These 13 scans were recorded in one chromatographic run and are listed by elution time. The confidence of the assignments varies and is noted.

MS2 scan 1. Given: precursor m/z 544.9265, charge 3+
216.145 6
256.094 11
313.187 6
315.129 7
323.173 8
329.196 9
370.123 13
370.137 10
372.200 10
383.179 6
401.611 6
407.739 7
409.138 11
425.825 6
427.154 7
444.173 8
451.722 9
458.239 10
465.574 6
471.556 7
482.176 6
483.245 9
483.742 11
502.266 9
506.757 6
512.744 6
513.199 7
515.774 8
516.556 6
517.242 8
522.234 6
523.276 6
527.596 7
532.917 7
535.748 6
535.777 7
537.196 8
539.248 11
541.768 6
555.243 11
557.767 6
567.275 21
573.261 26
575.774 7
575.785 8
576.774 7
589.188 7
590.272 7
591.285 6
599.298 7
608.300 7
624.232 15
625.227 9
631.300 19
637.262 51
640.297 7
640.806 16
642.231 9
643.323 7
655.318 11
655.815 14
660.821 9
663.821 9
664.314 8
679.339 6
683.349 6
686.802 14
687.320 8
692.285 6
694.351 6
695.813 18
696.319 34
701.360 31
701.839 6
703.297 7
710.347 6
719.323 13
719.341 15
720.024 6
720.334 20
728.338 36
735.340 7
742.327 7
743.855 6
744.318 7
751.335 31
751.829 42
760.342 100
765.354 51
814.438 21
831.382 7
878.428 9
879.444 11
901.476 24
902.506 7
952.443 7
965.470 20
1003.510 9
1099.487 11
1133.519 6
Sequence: LEEE(-h2o)GQSLKDEM(ox)AR, 60% / LEE(-h2o)EGQSLKDEM(ox)AR, 25%
The doubt is over which residue is modified.
Organism: Homo sapiens | Measured neutral mass: 1631.758 Da
Marked peaks for the leading candidate: y3-CH4SO (329.20), int EEE(-h2o) (370.12), y6++ (383.18), y4-CH4SO (458.24), y8++ (483.25), y4 (522.23), p-NH3+++ (539.25), y10-NH3++ (567.28), y5-CH4SO (573.26), y10++ (575.79), y11-CH4SO++ (599.30), y11++ (631.30), y5 (637.26), y12-CH4SO++ (663.82), y12-H2O++ (686.80), y12++ (695.81), y6-CH4SO (701.36), y13-CH4SO++ (728.34), y13-H2O++ (751.34), y13-NH3++ (751.83), y13++ (760.34), y6 (765.35), y7-CH4SO (814.44), y7 (878.43), y8-CH4SO (901.48), y8 (965.47), y10-NH3 (1133.52)

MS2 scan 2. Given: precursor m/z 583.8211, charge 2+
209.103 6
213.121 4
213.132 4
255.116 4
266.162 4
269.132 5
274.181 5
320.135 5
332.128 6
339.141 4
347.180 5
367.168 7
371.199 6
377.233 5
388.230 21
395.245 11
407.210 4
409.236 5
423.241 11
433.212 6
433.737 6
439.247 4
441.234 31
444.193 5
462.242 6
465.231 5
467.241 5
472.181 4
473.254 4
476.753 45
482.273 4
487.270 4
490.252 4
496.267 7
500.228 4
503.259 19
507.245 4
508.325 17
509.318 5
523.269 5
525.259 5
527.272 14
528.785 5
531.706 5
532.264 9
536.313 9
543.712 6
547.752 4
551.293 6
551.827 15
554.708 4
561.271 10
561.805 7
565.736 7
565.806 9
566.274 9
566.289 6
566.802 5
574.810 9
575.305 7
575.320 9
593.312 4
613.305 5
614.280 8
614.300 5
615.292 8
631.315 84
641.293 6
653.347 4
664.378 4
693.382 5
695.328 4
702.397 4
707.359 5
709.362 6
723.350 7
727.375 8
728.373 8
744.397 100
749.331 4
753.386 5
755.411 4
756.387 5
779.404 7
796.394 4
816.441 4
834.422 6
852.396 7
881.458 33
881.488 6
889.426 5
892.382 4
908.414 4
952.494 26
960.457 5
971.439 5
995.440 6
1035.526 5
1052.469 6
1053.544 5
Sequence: LTAHLQDVNR, 99%
PTMs: none | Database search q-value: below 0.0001 | Organism: Homo sapiens | Measured neutral mass: 1165.628 Da
Marked peaks: int AH (209.10), y3-NH3 (371.20), y3 (388.23), b4 (423.24), y7++ (441.23), y8++ (476.75), y4 (503.26), a5 (508.33), y9++ (527.27), b5 (536.31), p-H2O++ (574.81), p-NH3++ (575.31), y5-H2O (613.31), y5-NH3 (614.28), y5 (631.32), b6 (664.38), y6-NH3 (727.38), y6 (744.40), b7 (779.40), y7 (881.46), y8 (952.49), y9-H2O (1035.53), y9 (1053.54)

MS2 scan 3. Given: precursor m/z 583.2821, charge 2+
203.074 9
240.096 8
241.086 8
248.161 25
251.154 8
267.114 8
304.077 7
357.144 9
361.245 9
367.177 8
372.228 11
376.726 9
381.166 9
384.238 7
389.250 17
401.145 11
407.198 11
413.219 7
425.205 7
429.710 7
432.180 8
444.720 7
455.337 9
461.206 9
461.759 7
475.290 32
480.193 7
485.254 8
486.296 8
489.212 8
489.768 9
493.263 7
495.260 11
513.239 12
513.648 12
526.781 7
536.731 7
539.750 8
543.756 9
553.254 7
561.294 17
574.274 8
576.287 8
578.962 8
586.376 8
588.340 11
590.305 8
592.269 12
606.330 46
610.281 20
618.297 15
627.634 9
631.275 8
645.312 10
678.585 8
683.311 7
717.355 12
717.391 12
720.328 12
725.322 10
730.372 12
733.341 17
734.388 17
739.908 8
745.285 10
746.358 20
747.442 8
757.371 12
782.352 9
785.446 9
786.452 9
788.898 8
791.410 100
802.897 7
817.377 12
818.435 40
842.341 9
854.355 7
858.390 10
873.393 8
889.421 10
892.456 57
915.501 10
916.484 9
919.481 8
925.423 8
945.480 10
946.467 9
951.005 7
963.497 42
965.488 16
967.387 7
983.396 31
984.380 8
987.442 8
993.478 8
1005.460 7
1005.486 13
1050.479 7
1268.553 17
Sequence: SDATGQMNLTK, 99%
PTMs: none | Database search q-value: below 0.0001 | Organism: Homo sapiens | Measured neutral mass: 1164.550 Da
Marked peaks: y2 (248.16), b4-H2O (357.14), y3 (361.25), y4 (475.29), p-H2O++ (574.27), y5 (606.33), y6-NH3 (717.36), y6 (734.39), y7 (791.41), y8 (892.46), y9-H2O (945.48), y9-NH3 (946.47), y9 (963.50)

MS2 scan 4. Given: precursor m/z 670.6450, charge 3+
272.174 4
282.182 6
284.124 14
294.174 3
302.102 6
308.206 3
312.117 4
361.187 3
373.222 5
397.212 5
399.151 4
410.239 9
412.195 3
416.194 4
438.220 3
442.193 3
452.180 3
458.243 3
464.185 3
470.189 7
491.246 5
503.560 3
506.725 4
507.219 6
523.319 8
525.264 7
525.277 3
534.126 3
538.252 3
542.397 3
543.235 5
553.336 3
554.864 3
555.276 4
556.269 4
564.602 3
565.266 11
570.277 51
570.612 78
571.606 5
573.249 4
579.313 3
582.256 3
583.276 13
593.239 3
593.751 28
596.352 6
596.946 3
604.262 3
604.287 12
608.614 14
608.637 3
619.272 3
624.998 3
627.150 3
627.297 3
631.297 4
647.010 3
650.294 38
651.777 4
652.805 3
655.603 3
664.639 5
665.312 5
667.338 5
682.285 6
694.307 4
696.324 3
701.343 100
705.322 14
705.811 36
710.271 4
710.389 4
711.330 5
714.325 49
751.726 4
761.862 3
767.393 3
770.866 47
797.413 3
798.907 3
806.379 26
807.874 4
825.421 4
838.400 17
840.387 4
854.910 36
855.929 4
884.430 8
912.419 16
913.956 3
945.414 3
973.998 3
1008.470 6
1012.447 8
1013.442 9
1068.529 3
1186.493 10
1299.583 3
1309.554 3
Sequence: GEDPALQIC(pam)C(pam)HPGC(pam)TPR, 99%
PTMs: propionamide on C9, propionamide on C10 and propionamide on C14 | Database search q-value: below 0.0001 | Organism: Homo sapiens | Measured neutral mass: 2008.913 Da
Marked peaks: y2 (272.17), int PAL (282.18), int DPA (284.12), b3 (302.10), y3 (373.22), int DPAL (397.21), b4 (399.15), int PALQ (410.24), int QIC(pam) (416.19), a5 (442.19), b5-H2O (452.18), b5 (470.19), y8++ (506.73), a6 (555.28), b6-H2O (565.27), y14+++ (570.28), y14+++ 13C (570.61), b6 (583.28), y9++ (593.75), y5 (604.29), y15+++ (608.61), y10++ (650.29), p-H2O+++ (664.64), b7-NH3 (694.31), y6 (701.34), y11-H2O++ (705.32), y11-NH3++ (705.81), b7 (711.33), y11++ (714.33), y12-H2O++ (761.86), y12++ (770.87), y13++ (806.38), y7 (838.40), y14++ (854.91), y15++ (912.42), y8 (1012.45), y8 13C (1013.44), y9 (1186.49), y10 (1299.58), b11 (1309.55)

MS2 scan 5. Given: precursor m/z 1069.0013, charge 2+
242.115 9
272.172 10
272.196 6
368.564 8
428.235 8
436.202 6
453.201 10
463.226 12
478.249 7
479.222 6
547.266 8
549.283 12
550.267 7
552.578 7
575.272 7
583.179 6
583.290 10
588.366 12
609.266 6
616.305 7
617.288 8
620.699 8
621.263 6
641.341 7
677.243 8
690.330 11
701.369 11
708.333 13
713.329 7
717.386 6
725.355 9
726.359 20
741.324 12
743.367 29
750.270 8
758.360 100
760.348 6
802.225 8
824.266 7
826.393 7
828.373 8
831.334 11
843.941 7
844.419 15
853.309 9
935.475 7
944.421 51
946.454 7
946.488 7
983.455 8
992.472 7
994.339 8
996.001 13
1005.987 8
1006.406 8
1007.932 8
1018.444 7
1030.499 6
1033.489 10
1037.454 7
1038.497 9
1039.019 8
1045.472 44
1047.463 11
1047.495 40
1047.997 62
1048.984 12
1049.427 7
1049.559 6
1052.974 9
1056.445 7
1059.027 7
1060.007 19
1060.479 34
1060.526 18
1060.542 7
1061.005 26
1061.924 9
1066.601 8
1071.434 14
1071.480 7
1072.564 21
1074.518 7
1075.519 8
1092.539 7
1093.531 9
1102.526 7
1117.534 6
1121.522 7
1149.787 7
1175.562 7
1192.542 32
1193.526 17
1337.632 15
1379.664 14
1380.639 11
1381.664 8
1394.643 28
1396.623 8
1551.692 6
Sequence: unidentified
Measured neutral mass: 2135.988 Da

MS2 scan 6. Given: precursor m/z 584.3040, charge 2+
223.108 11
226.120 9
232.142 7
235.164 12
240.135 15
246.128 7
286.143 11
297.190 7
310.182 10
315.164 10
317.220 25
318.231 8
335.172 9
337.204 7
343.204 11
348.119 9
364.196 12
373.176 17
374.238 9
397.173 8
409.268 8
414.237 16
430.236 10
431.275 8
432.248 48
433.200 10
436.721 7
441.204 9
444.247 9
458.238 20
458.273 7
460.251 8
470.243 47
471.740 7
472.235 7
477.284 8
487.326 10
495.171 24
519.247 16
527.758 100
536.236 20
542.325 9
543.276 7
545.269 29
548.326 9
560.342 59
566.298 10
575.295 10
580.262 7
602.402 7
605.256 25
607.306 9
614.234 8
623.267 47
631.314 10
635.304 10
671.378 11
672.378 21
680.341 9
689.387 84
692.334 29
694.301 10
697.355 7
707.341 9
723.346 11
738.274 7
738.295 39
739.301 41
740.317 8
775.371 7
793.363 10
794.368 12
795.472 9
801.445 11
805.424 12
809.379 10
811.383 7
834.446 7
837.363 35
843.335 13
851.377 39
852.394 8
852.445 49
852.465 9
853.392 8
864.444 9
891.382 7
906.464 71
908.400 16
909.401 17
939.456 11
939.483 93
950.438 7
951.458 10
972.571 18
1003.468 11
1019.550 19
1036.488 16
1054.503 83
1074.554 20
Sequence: IDSYEKDVAK, 99%
PTMs: none | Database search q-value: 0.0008 | Organism: Homo sapiens | Measured neutral mass: 1166.593 Da
Marked peaks: int DVA (286.14), y3 (317.22), int EKD (373.18), y4-H2O (414.24), y4 (432.25), y8++ (470.24), int DSYE (495.17), y9-NH3++ (519.25), y9++ (527.76), int YEKD (536.24), y5-H2O (542.33), y5 (560.34), p-H2O++ (575.30), y6-H2O (671.38), y6 (689.39), y7-H2O (834.45), b7 (851.38), y7 (852.45), y8 (939.48), b8 (950.44), b9-H2O (1003.47), y9-H2O (1036.49), y9 (1054.50)

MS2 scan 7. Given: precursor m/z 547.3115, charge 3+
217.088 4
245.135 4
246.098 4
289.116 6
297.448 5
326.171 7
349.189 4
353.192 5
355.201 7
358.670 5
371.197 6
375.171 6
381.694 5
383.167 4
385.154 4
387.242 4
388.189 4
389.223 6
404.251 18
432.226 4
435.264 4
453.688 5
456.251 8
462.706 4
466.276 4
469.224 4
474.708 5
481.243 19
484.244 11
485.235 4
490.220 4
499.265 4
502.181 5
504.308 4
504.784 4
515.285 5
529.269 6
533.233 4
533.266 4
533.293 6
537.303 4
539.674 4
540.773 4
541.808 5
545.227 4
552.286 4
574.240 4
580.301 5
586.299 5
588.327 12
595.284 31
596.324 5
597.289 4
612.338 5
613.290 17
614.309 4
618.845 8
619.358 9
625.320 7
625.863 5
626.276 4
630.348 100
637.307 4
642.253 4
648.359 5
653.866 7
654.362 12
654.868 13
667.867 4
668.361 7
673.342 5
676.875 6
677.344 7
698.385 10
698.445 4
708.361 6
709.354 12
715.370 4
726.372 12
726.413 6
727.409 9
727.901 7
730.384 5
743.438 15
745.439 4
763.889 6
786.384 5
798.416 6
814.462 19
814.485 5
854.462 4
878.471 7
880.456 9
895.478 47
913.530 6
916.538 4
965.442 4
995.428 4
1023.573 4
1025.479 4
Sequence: QELQNLVAIPEKEK isolated at M+1, 99%
PTMs: none | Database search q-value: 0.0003 | Organism: Homo sapiens | Measured neutral mass: 1638.913 Da (M+1 peak)
Marked peaks: b3 (371.20), y3 (404.25), b4-H2O (481.24), int PEKE (484.24), int ELQN (485.24), y4-H2O (515.29), y4 (533.29), b5-H2O (595.28), y5-H2O (612.34), b5 (613.29), y11-H2O++ (625.86), y5 (630.35), a6 (698.39), b6-H2O (708.36), b6-NH3 (709.35), b6 (726.37), y6-NH3 (726.41), y6 (743.44), y7 (814.46), b8-H2O (878.47), y8 (913.53)

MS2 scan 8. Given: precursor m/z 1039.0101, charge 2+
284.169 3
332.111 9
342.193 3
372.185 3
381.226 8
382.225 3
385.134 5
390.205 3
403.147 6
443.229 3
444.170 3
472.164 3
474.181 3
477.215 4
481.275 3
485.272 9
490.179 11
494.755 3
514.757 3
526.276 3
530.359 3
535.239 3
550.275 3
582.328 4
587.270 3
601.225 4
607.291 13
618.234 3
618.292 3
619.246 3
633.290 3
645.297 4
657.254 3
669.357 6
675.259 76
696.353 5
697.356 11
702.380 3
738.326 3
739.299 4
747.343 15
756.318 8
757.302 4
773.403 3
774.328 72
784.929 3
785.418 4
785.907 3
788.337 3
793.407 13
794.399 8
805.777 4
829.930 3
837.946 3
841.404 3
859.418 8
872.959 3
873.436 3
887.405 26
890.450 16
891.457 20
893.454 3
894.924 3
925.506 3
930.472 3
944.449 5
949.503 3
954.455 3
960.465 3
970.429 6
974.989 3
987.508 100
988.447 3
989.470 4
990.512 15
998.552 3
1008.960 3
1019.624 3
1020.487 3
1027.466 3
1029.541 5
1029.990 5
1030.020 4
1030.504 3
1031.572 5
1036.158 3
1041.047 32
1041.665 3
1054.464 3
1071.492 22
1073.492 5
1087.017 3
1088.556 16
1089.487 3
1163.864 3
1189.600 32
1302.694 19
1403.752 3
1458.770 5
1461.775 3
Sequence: (carb)-SSDASQGVITTPPPPSMPHK, 85%
PTMs: carbamylation on the N-terminus | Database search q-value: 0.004 | Organism: Homo sapiens | Measured neutral mass: 2076.006 Da
Marked peaks: y2 (284.17), y3 (381.23), b6-H2O (601.23), int PPPPSM (607.29), y6 (696.35), b8-H2O (757.30), y15-H2O++ (784.93), y15-NH3++ (785.42), y7 (793.41), y17++ (872.96), y8-NH3 (873.44), y8 (890.45), y18++ (930.47), y9 (987.51), b10 (989.47), p-H2O++ (1029.99), p-NH3++ (1030.50), b11-NH3 (1073.49), y10 (1088.56), y11 (1189.60), y12 (1302.69), y14 (1458.77)

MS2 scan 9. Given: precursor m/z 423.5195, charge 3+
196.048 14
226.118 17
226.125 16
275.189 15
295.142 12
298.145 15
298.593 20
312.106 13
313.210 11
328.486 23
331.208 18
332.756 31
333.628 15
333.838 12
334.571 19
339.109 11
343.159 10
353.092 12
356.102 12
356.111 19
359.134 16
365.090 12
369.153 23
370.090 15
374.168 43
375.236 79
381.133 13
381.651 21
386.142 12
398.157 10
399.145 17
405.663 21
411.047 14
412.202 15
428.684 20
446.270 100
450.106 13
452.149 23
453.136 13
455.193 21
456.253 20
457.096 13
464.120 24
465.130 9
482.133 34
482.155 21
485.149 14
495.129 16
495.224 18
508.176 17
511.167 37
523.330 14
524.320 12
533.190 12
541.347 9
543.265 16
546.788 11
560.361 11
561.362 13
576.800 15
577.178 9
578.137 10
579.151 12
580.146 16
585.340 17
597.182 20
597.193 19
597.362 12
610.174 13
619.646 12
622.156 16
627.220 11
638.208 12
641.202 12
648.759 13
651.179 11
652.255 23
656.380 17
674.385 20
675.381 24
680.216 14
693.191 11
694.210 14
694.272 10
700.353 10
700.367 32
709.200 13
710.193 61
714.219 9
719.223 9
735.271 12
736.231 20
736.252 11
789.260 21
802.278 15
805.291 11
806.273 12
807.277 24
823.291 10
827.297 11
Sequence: none found
Measured neutral mass: 1267.537 Da

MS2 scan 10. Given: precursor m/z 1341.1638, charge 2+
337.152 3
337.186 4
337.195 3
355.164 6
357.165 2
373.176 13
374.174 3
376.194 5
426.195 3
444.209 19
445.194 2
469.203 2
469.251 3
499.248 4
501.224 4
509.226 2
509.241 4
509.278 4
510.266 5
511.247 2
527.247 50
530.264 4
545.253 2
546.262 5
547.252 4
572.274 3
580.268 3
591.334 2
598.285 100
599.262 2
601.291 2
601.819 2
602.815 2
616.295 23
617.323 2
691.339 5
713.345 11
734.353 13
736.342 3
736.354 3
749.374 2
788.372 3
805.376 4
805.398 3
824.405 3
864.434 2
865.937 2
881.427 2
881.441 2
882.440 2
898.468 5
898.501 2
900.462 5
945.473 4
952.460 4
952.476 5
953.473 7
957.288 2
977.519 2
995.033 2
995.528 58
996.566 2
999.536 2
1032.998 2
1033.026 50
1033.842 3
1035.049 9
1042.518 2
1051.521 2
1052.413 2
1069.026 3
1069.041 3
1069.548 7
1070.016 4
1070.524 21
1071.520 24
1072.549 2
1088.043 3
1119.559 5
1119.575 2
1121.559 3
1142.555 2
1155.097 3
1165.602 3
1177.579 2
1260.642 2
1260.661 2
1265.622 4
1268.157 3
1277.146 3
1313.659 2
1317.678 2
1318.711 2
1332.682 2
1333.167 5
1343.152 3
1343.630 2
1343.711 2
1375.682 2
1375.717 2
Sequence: (carb)-SATAATAPPAAPAGEGGPPAPPPNLTSNR, 40%
Measured neutral mass: 2680.313 Da
Marked peaks: int APPA (337.19), int PAGE (355.16), b4 (374.17), y3 (376.19), int PAGEGG (469.20), b6 (546.26), b10-H2O (864.43), y8-NH3 (881.44), b10 (882.44), y8 (898.47), y19++ (900.46), b11 (953.47), y9-H2O (977.52), y9 (995.53), y22++ (1033.03), b13 (1121.56), y12 (1260.66), y13 (1317.68)

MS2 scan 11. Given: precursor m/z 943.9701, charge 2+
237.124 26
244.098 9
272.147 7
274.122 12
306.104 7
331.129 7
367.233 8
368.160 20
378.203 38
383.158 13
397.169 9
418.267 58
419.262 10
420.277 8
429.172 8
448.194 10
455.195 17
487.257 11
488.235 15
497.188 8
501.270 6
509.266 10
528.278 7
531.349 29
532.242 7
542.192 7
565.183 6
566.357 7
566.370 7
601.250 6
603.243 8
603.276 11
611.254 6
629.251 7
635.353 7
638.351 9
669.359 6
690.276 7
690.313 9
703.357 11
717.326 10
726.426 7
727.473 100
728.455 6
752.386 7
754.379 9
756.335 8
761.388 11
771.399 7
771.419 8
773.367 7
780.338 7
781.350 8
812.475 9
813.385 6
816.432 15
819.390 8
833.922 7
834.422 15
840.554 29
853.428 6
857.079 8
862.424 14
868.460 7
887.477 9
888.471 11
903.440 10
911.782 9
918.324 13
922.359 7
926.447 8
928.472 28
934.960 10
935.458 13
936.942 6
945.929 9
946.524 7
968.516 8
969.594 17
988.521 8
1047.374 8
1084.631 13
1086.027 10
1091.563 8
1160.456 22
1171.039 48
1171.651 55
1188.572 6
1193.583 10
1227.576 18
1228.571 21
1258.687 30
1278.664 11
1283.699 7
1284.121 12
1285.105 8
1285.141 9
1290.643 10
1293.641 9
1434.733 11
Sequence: YGFSC(pam)SSDELPVLGLTK, 99%
PTMs: propionamide on C5 | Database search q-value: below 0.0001 | Organism: Homo sapiens | Measured neutral mass: 1885.926 Da
Marked peaks: int PVLG (367.23), b3 (368.16), y4 (418.27), b4 (455.20), y5 (531.35), y7 (727.47), y15++ (833.92), y8 (840.55), y16-H2O++ (853.43), y16++ (862.42), b8 (918.32), p-H2O++ (934.96), p-NH3++ (935.46), y9 (969.59), b9 (1047.37), y10 (1084.63), b10 (1160.46), y11 (1171.65), y12 (1258.69)

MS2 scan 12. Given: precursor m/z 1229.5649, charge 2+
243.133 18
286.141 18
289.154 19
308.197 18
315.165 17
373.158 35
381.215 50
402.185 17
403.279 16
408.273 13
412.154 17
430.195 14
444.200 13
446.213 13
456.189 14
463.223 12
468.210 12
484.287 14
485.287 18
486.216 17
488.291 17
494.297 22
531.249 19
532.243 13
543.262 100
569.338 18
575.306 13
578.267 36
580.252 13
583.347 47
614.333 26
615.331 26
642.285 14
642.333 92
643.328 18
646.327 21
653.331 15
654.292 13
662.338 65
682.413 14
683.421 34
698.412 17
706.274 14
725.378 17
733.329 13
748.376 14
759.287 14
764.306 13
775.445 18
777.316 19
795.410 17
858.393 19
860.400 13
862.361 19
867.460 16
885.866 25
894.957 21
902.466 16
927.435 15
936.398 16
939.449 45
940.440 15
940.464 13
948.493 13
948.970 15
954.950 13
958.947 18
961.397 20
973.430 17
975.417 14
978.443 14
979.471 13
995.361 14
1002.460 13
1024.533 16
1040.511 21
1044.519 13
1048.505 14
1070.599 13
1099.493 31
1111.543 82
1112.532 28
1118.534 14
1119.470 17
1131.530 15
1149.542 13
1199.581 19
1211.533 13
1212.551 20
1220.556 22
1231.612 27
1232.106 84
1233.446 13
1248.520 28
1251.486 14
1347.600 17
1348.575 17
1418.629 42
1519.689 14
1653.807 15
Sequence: (fo)-VSC(pam)LGVTDDGMAVATGSWDSFLK, 15% / VSC(pam)LGVT(fo)DDGMAVATGSWDSFLK, 10%
The doubt is over which residue is modified.
Measured neutral mass: 2457.115 Da
Marked peaks for the leading candidate: y4 (494.30), y6 (795.41), y8 (939.45), y9 (1040.51), y10 (1111.54), p-H2O++ (1220.56), b12 (1248.52), b13 (1347.60), b14 (1418.63), b15 (1519.69)

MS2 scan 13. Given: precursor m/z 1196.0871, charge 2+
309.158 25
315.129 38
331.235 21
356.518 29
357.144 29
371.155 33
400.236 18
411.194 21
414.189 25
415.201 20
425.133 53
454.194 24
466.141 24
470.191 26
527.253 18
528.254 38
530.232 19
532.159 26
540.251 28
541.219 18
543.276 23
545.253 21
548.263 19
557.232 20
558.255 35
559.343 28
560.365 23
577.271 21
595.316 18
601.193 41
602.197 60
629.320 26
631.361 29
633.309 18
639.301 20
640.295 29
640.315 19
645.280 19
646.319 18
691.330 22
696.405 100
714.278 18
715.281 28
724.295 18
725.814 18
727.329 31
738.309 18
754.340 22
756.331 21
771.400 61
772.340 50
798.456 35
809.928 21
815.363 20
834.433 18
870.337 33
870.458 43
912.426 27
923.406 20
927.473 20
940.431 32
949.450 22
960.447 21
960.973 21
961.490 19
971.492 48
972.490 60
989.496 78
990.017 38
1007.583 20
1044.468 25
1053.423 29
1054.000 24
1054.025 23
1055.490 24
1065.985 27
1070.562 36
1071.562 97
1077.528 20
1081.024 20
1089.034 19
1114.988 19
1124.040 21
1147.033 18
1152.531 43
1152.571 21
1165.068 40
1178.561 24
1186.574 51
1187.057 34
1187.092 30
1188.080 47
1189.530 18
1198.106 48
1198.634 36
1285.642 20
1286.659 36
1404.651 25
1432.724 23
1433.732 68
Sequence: VNAEGSVDSVFSQVC(pam)THLDALK isolated at M+1, 60% / VNAEGSVDSVFSQ(deam)VC(pam)THLDALK, 25%
The extra dalton could be deamidation or an isotope peak.
Organism: Homo sapiens | Measured neutral mass: 2390.160 Da (M+1 peak)
Marked peaks for the leading candidate: int NAE (315.13), y3 (331.24), b5-NH3 (454.19), b6-H2O (540.25), b6-NH3 (541.22), b6 (558.26), y5 (559.34), b7-H2O (639.30), b7-NH3 (640.30), y6 (696.41), b8-H2O (754.34), b8 (772.34), y14++ (809.93), b10-H2O (940.43), y8 (971.49), y8 13C (972.49), b20++ (1065.99), y9 (1070.56), y9 13C (1071.56), y20++ (1089.03), p-H2O++ (1186.57), p-NH3++ (1187.06), y10 (1198.63), y11 (1285.64), y12 (1432.72), y12 13C (1433.73)

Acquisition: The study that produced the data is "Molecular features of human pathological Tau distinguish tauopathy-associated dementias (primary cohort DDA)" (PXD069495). The sample comes from Homo sapiens. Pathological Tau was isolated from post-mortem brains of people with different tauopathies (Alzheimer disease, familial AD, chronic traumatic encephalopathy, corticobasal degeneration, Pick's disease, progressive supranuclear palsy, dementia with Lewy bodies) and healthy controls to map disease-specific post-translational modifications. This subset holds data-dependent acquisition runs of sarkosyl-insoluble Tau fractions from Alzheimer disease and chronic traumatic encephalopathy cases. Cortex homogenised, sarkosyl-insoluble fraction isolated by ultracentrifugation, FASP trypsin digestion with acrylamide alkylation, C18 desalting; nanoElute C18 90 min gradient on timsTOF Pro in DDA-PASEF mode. Sample conditions: material: cerebral cortex; clinical group: Alzheimer disease; extract: sarkosyl-insoluble fraction. Proteolytic enzyme: trypsin. The experiment used timsTOF Pro as its mass spectrometer.